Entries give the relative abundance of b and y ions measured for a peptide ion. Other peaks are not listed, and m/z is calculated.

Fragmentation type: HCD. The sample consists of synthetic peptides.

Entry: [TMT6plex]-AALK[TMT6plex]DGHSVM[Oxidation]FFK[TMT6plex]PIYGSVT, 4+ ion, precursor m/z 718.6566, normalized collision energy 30
m/z 110.071 I 1 imm H, m/z 120.066 I 7 y1, m/z 219.134 I 6 y2, m/z 384.569 I 4 b7 3+, m/z 413.580 I 12 b8 3+, m/z 446.603 I 7 b9 3+,
m/z 479.310 I 13 b5 2+, m/z 495.615 I 28 b10 3+, m/z 507.821 I 3 b6 2+, m/z 526.251 I 4 y5, m/z 544.638 I 12 b11 3+, m/z 576.351 I 13 b7 2+,
m/z 593.660 I 5 b12 3+, m/z 619.867 I 10 b8 2+, m/z 620.861 I 1 y9 2+, m/z 669.401 I 10 b9 2+, m/z 712.746 I 100 b13 3+, m/z 736.388 I 14 y7,
m/z 742.918 I 5 b10 2+, m/z 745.097 I 1 b14 3+, m/z 782.792 I 18 b15 3+, m/z 816.453 I 3 b11 2+, m/z 837.146 I 9 b16 3+, m/z 856.154 I 11 b17 3+,
m/z 885.164 I 33 b18 3+, m/z 889.987 I 3 b12 2+, m/z 918.187 I 7 b19 3+, m/z 957.613 I 1 b5, m/z 1093.646 I 6 y8, m/z 1240.714 I 3 y9,
m/z 1387.782 I 2 y10, m/z 1534.818 I 1 y11

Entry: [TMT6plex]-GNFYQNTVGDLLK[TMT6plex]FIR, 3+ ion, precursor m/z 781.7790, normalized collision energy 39
m/z 175.119 I 45 y1, m/z 287.192 I 9 b1, m/z 288.203 I 7 y2, m/z 396.768 I 4 y4 2+, m/z 401.235 I 23 b2, m/z 435.271 I 10 y3,
m/z 453.310 I 6 y5 2+, m/z 509.852 I 100 y6 2+, m/z 548.303 I 66 b3, m/z 567.366 I 4 y7 2+, m/z 595.877 I 9 y8 2+, m/z 645.411 I 8 y9 2+,
m/z 695.935 I 6 y10 2+, m/z 711.366 I 43 b4, m/z 752.956 I 5 y11 2+, m/z 792.529 I 7 y4, m/z 816.985 I 5 y12 2+, m/z 839.425 I 27 b5,
m/z 898.517 I 4 y13 2+, m/z 905.613 I 6 y5, m/z 953.468 I 12 b6, m/z 955.033 I 6 b13 2+, m/z 972.051 I 2 y14 2+, m/z 1018.697 I 11 y6,
m/z 1028.567 I 4 b14 2+, m/z 1029.073 I 6 y15 2+, m/z 1054.516 I 8 b7, m/z 1085.109 I 11 b15 2+, m/z 1133.724 I 5 y7, m/z 1153.584 I 3 b8,
m/z 1190.746 I 20 y8, m/z 1210.605 I 2 b9, m/z 1289.814 I 7 y9, m/z 1325.632 I 8 b10, m/z 1390.862 I 3 y10, m/z 1504.905 I 3 y11

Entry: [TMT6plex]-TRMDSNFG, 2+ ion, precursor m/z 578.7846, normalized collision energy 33
m/z 223.108 I 22 y2, m/z 367.197 I 100 b4 2+, m/z 410.713 I 7 b5 2+, m/z 467.734 I 38 b6 2+, m/z 487.319 I 3 b2, m/z 541.269 I 28 b7 2+,
m/z 733.386 I 4 b4, m/z 934.461 I 15 b6

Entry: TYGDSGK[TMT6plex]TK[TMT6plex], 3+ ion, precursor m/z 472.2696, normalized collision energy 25
m/z 265.118 I 9 b2, m/z 322.140 I 1 b3, m/z 376.276 I 2 y1, m/z 417.794 I 1 y3 2+, m/z 437.167 I 1 b4, m/z 446.305 I 6 y4 2+,
m/z 477.323 I 2 y2, m/z 489.821 I 15 y5 2+, m/z 547.335 I 9 y6 2+, m/z 575.845 I 100 y7 2+, m/z 657.377 I 4 y8 2+

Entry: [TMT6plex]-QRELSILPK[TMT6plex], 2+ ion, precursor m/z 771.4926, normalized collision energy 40
m/z 358.229 I 20 b1, m/z 376.276 I 30 y1, m/z 422.248 I 8 b5 2+, m/z 473.328 I 100 y2, m/z 478.790 I 3 b6 2+, m/z 514.330 I 11 b2,
m/z 535.332 I 4 b7 2+, m/z 586.413 I 14 y3, m/z 592.882 I 2 y8 2+, m/z 643.372 I 8 b3, m/z 699.497 I 3 y4, m/z 756.457 I 6 b4,
m/z 786.529 I 3 y5, m/z 843.489 I 10 b5, m/z 899.613 I 3 y6, m/z 956.573 I 10 b6, m/z 1028.655 I 4 y7, m/z 1069.657 I 9 b7

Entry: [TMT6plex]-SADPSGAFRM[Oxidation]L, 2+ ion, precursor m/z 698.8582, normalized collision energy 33
m/z 279.137 I 2 y2, m/z 317.202 I 4 b1, m/z 388.239 I 3 b2, m/z 503.266 I 100 b3, m/z 559.793 I 9 b9 2+, m/z 633.311 I 2 b10 2+,
m/z 653.344 I 1 y5, m/z 687.351 I 2 b5, m/z 744.373 I 2 b6, m/z 815.410 I 6 b7, m/z 894.450 I 28 y8, m/z 962.478 I 2 b8

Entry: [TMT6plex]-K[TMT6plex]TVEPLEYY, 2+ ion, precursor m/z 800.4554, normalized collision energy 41
m/z 182.081 I 13 y1, m/z 345.145 I 8 y2, m/z 458.797 I 89 b4 2+, m/z 507.323 I 100 b5 2+, m/z 563.865 I 27 b6 2+, m/z 587.428 I 23 b1,
m/z 628.387 I 13 b7 2+, m/z 688.476 I 18 b2, m/z 787.544 I 12 b3, m/z 916.587 I 25 b4, m/z 1013.640 I 4 b5, m/z 1126.724 I 4 b6,
m/z 1255.766 I 3 b7

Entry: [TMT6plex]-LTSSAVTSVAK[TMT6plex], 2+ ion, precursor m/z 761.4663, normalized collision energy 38
m/z 343.254 I 74 b1, m/z 376.276 I 100 y1, m/z 444.302 I 39 b2, m/z 447.313 I 65 y2, m/z 531.334 I 19 b3, m/z 546.381 I 25 y3,
m/z 618.366 I 51 b4, m/z 633.413 I 33 y4, m/z 689.403 I 66 b5, m/z 734.461 I 71 y5, m/z 788.472 I 50 b6, m/z 833.529 I 24 y6,
m/z 889.519 I 29 b7, m/z 904.567 I 13 y7, m/z 976.551 I 35 b8, m/z 991.599 I 12 y8, m/z 1075.620 I 11 b9, m/z 1078.631 I 21 y9,
m/z 1146.657 I 15 b10, m/z 1179.678 I 29 y10

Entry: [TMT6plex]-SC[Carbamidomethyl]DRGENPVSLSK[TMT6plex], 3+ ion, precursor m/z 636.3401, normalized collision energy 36
m/z 317.202 I 5 b1, m/z 374.684 I 13 b4 2+, m/z 376.276 I 22 y1, m/z 403.195 I 2 b5 2+, m/z 430.276 I 7 y6 2+, m/z 463.308 I 50 y2,
m/z 467.716 I 27 b6 2+, m/z 477.233 I 3 b2, m/z 524.738 I 41 b7 2+, m/z 573.264 I 39 b8 2+, m/z 576.392 I 25 y3, m/z 592.260 I 24 b3,
m/z 622.798 I 32 b9 2+, m/z 658.380 I 29 y10 2+, m/z 663.424 I 100 y4, m/z 666.314 I 24 b10 2+, m/z 715.894 I 4 y11 2+, m/z 722.856 I 11 b11 2+,
m/z 748.361 I 2 b4, m/z 762.492 I 12 y5, m/z 766.372 I 9 b12 2+, m/z 795.909 I 5 y12 2+, m/z 859.545 I 36 y6, m/z 934.425 I 6 b6,
m/z 973.588 I 10 y7, m/z 1048.468 I 12 b7, m/z 1159.652 I 8 y9, m/z 1244.589 I 4 b9, m/z 1331.621 I 2 b10, m/z 1444.705 I 3 b11,
m/z 1531.737 I 2 b12

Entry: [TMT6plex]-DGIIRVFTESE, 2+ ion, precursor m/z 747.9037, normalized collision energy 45
m/z 148.060 I 17 y1, m/z 235.092 I 24 y2, m/z 345.197 I 31 b1, m/z 364.135 I 1 y3, m/z 392.748 I 25 b5 2+, m/z 402.219 I 29 b2,
m/z 442.282 I 3 b6 2+, m/z 465.183 I 2 y4, m/z 515.303 I 100 b3, m/z 515.816 I 3 b7 2+, m/z 566.340 I 2 b8 2+, m/z 628.387 I 30 b4,
m/z 630.861 I 6 b9 2+, m/z 674.377 I 3 b10 2+, m/z 784.488 I 2 b5, m/z 980.505 I 2 y8, m/z 1150.610 I 30 y10

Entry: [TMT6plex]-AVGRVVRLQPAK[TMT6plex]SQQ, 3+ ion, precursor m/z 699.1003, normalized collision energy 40
m/z 147.076 I 33 y1, m/z 275.135 I 7 y2, m/z 301.207 I 91 b1, m/z 307.203 I 16 b4 2+, m/z 400.276 I 45 b2, m/z 444.261 I 14 y6 2+,
m/z 457.297 I 17 b3, m/z 484.322 I 28 b7 2+, m/z 540.864 I 14 b8 2+, m/z 604.893 I 11 b9 2+, m/z 613.398 I 35 b4, m/z 642.883 I 5 y9 2+,
m/z 688.938 I 16 b11 2+, m/z 692.417 I 7 y10 2+, m/z 712.467 I 6 b5, m/z 719.425 I 22 y4, m/z 741.951 I 11 y11 2+, m/z 790.462 I 15 y5,
m/z 811.535 I 17 b6, m/z 820.002 I 11 y12 2+, m/z 887.515 I 100 y6, m/z 898.047 I 33 y14 2+, m/z 1015.573 I 7 y7, m/z 1128.657 I 15 y8,
m/z 1376.869 I 8 b11

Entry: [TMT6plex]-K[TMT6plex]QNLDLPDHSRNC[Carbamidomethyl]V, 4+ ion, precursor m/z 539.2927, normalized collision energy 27
m/z 118.086 I 2 y1, m/z 278.117 I 1 y2, m/z 294.218 I 1 b1 2+, m/z 358.247 I 1 b2 2+, m/z 386.680 I 16 y6 2+, m/z 415.268 I 3 b3 2+,
m/z 471.810 I 1 b4 2+, m/z 492.719 I 14 y8 2+, m/z 507.293 I 8 b9 3+, m/z 529.324 I 100 b5 2+, m/z 536.303 I 5 b10 3+, m/z 548.261 I 2 y4,
m/z 549.261 I 50 y9 2+, m/z 585.866 I 25 b6 2+, m/z 588.337 I 2 b11 3+, m/z 626.351 I 2 b12 3+, m/z 635.293 I 13 y5, m/z 679.695 I 4 b13 3+,
m/z 691.906 I 26 b8 2+, m/z 772.352 I 4 y6, m/z 887.379 I 3 y7, m/z 984.432 I 3 y8

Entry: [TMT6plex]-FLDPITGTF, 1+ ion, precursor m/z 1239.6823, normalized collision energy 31
m/z 377.239 I 11 b1, m/z 490.323 I 11 b2, m/z 605.350 I 100 b3, m/z 635.340 I 4 y6, m/z 702.402 I 7 b4, m/z 815.486 I 12 b5,
m/z 916.534 I 5 b6, m/z 973.556 I 4 b7, m/z 1074.603 I 4 b8